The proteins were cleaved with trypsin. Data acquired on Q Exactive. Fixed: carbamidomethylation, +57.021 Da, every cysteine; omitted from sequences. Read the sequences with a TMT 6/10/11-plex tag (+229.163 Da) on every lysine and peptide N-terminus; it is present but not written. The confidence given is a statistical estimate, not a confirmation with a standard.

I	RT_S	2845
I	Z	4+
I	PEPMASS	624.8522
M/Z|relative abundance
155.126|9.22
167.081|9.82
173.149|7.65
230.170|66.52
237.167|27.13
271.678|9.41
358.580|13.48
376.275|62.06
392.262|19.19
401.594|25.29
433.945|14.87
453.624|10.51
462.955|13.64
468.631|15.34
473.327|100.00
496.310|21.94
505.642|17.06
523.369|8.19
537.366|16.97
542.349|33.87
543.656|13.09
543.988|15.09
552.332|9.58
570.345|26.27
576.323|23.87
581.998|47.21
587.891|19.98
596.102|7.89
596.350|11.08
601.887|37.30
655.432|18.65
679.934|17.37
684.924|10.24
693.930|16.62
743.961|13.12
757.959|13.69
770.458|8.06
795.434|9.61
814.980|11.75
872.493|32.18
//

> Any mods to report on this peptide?
Yes. To be listed: phosphorylation on S11.

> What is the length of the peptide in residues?
Residues: 13.

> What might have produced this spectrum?
KKEEPSQNDIS(ph)PK, probability 99%

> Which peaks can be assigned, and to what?
y1	376.275
y2	473.327
y2^2	237.167
b3^2	537.366
b3^3	358.580
b4^2	601.887
b4^3	401.594
b5^3	433.945
b6^2	693.930
b6^3	462.955
b7^2	757.959
b7^3	505.642
b8^2	814.980
b8^3	543.656
b9^2	872.493
b9^3	581.998
y3-H3PO4	542.349
y3-H3PO4^2	271.678
y4-H3PO4	655.432
y5-H3PO4	770.458
b6-H2O^2	684.924
intact tag	230.170
b8^3 iso1	543.988

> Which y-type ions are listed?
y1 and y2.

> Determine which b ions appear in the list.
b3, b4, b5, b6, b7, b8 and b9.